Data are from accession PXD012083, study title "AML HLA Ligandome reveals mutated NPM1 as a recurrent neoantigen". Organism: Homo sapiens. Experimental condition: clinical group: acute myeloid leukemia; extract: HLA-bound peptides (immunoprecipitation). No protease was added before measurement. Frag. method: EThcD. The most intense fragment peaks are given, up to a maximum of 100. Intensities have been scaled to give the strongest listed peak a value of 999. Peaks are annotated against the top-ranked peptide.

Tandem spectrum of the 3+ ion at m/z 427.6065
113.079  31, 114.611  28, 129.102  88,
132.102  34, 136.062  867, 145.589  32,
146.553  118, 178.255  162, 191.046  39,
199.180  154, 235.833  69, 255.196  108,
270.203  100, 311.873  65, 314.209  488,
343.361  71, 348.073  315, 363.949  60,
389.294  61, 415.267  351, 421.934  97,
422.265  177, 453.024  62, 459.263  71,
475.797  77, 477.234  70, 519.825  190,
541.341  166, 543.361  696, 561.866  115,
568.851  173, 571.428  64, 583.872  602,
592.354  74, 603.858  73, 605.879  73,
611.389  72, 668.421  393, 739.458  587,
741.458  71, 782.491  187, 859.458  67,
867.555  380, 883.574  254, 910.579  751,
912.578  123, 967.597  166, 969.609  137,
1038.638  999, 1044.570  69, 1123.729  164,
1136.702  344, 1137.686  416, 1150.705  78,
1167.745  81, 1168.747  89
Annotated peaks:
- 132.102: y1
- 883.574: y8
- 541.341: y10^2
- 739.458: z7
- 867.555: z8
- 1136.702: z11
- 568.851: z11^2
- 415.267: c4
- 543.361: c5
- 782.491: c8
- 910.579: c9
- 1038.638: c10
- 519.825: c10^2
- 583.872: c11^2
- 967.597: y9-NH3
- 969.609: z9+H
- 421.934: parent-NH3^3
Likeliest peptide: KAPTKAAPKQKI
Confidence in the match: 99%
Modifications: none | Calculated monoisotopic mass: 1279.7976 Da | Mass error: +0.1 ppm | Share of listed intensity explained: 53% | Backbone bonds with an ion: 8 of 11 | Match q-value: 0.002 | Protein: Large ribosomal subunit protein eL24 (RPL24, P83731) | Organism: Homo sapiens | Observed mass: 1279.798 Da | Order not fixed by the main ion series: P3-T4, A6-P8